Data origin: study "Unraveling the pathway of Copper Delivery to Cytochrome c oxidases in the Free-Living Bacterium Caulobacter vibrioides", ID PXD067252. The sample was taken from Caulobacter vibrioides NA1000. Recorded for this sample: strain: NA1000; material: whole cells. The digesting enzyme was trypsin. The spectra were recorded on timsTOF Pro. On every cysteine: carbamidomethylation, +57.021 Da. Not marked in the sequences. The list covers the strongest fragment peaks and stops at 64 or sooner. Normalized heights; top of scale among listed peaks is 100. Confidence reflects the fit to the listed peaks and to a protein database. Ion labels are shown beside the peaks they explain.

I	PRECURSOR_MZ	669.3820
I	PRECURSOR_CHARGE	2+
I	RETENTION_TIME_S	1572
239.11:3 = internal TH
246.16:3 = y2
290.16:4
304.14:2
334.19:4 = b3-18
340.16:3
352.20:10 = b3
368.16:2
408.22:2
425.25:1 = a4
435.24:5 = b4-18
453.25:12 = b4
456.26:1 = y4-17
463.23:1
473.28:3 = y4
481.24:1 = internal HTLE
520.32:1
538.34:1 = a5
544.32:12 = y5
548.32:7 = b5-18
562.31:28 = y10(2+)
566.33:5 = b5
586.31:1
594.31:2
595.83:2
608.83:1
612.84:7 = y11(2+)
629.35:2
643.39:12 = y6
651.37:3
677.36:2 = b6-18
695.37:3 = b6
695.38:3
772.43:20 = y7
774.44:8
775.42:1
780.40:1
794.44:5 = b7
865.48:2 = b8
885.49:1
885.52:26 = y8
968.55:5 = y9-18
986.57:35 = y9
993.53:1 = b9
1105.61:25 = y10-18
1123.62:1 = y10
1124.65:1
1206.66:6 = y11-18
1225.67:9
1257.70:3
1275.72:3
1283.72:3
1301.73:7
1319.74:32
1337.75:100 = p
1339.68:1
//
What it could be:
- LTHTLEVAQVAR 99%
Intensity explained: 77%
Cleavages seen: 10 of 11
Protein's organism: Caulobacter vibrioides